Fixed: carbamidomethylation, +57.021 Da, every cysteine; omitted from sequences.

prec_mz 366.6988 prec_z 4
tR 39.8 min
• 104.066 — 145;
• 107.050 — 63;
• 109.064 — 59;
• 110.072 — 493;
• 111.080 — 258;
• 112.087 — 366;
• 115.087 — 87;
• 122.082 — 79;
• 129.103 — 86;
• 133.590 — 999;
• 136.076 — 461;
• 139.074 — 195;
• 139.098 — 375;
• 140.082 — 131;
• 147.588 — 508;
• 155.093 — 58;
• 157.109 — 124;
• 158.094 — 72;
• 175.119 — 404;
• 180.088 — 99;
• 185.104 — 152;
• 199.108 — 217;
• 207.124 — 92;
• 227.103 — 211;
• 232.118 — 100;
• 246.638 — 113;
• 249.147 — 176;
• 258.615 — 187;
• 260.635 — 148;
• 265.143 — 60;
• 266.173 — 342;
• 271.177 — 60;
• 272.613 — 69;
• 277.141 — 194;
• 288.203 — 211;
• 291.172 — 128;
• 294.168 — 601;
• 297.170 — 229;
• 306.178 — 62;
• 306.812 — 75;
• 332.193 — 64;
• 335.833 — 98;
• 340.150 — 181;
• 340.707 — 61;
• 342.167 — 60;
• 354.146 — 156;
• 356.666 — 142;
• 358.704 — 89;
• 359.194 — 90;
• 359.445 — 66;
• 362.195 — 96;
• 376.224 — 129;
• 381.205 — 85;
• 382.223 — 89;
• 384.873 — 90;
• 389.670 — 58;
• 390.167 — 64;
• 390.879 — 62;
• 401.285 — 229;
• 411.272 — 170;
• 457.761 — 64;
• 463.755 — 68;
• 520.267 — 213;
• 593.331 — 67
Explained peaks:
  175.12 y1 +R
  288.20 y2 +L
  401.29 y3 +L
  294.17 b2 +RH
  147.59 b2^2
  272.61 b4^2 +PE(al)
  354.15 b5^2 +Y
  389.67 b6^2 +A
  157.11 y1-H2O
  158.09 y1-NH3
  271.18 y2-NH3
  277.14 b2-NH3
  139.07 b2-NH3^2
  266.17 a2
  362.20 parent-H2O^4
  110.07 H immonium
  112.09 R-NH3 immonium
  136.08 Y immonium
Top candidate: RHPEYAVSVLLR plus an aluminium ion in place of three protons (+23.958 Da), site not determined
Est. probability: 90%
Not ruled out: nothing close
Source protein: Albumin (ALB, P02769); Position in protein: 360-371

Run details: The sample was sourced from Bos taurus. Sample details: material: commercial serum albumin preparation; commercial source: Amersham/GE Healthcare; extract: reduced, carbamidomethylated, trypsin digest. For digestion, trypsin was used. For these measurements the instrument was Q Exactive and fragmentation was done by HCD.